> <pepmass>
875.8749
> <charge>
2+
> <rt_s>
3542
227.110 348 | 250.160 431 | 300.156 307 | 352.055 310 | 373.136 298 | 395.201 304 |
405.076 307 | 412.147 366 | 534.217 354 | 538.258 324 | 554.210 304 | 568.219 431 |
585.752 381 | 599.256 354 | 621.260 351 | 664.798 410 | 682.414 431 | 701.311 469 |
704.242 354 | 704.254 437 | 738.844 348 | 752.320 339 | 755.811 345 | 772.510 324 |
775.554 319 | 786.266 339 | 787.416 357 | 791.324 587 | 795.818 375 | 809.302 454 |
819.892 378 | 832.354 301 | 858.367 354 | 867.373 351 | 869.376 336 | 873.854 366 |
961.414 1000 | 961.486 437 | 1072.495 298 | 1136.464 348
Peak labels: -
Peptide: unidentified
Neutral mass: 1749.735 Da

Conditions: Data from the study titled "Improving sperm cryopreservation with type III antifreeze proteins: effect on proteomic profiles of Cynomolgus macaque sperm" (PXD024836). The study asks how antifreeze protein III (AFP III) protects cynomolgus macaque sperm during cryopreservation. Sperm proteomes of three groups were compared: fresh sperm, sperm frozen-thawed without AFP III, and sperm frozen-thawed with 0.1 µg/ml AFP III. Conditions of this sample: organism: Macaca fascicularis; material: sperm. The proteins underwent trypsin digestion. Spectra were acquired on timsTOF Pro.